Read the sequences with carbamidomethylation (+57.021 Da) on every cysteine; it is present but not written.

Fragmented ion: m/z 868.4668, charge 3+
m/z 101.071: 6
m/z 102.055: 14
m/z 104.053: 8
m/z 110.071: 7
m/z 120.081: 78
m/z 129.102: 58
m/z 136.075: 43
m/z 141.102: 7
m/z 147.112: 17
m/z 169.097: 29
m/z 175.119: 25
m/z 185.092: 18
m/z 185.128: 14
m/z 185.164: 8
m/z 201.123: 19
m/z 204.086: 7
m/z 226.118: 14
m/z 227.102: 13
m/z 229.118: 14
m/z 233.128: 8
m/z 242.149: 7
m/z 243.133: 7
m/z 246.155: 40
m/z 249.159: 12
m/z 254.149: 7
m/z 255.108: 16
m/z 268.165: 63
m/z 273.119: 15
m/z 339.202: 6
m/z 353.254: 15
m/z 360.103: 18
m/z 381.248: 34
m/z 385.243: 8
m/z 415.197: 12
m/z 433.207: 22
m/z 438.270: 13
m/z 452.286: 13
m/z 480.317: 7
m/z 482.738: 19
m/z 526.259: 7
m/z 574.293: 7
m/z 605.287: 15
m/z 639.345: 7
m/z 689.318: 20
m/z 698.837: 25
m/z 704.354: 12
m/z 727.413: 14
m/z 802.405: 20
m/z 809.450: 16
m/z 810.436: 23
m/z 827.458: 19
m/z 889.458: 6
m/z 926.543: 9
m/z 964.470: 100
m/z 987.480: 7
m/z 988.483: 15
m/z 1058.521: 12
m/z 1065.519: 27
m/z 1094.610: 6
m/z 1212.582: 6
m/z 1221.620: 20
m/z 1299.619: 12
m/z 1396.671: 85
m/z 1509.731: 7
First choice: GNTASLIAVPAVLPSFTPYVEETAR
Match confidence: 0.90
Competing matches: none
Mods: none | Error: +5.5 ppm | Share of listed intensity explained: 68% | Bonds covered: 12 of 24
Annotation: y1 = 175.12, y2 = 246.16, y5 = 605.29, y6 = 704.35, y8 = 964.47, y8 2+ = 482.74, y9 = 1065.52, y10 = 1212.58, y11 = 1299.62, y12 = 1396.67, y12 2+ = 698.84, b3 = 273.12, b9 = 827.46, b12 = 1094.61, b3-H2O = 255.11, b6-H2O = 526.26, b7-H2O = 639.35, b9-H2O = 809.45, b9-NH3 = 810.44, internal-PA-CO = 141.10, internal-PA = 169.10, internal-PS = 185.09, internal-IA = 185.13, internal-SL = 201.12, internal-VE = 229.12, internal-AVP = 268.17, internal-AVPA = 339.20, internal-IAVP = 381.25, internal-ASLI = 385.24, internal-PSFT = 433.21, imm(E) = 102.06, imm(F) = 120.08, imm(Y) = 136.08

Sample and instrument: The sample derives from Homo sapiens. Recorded for this sample: method: strong cation exchange fractionation; extract: strong cation exchange peptide fraction; fraction: SCX fraction 4. enzyme=trypsin. The method of fragmentation was HCD.